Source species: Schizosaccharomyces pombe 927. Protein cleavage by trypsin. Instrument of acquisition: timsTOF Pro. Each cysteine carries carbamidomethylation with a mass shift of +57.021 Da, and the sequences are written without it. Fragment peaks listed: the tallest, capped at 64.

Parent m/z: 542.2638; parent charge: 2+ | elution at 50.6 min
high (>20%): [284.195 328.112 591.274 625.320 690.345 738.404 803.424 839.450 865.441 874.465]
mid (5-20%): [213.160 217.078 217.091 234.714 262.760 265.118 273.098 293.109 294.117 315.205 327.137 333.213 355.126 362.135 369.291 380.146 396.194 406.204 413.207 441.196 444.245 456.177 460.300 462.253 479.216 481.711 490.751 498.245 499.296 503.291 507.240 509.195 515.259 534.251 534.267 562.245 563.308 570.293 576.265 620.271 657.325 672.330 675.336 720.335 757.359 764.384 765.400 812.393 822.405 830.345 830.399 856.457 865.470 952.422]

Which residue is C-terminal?
Lysine, i.e. K.

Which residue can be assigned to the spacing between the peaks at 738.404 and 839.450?
The observed gap, 101.046, agrees with the residue mass of threonine (T), 101.048.

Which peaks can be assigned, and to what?
217.08 is a2; 315.21 is y3-18; 328.11 is b3-18; 333.21 is y3; 362.14 is internal-YES-18; 380.15 is internal-YES; 441.20 is b4-18; 444.25 is y4-18; 462.25 is y4; 479.22 is internal-YESV; 625.32 is y5; 738.40 is y6; 839.45 is y7

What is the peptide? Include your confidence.
DETLYESVK - 0.99

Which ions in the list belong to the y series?
y3, y4, y5, y6 and y7.

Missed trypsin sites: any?
No missed sites.

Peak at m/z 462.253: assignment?
That peak, m/z 462.253, is y4: the last 4 residues (ESVK), charge 1+.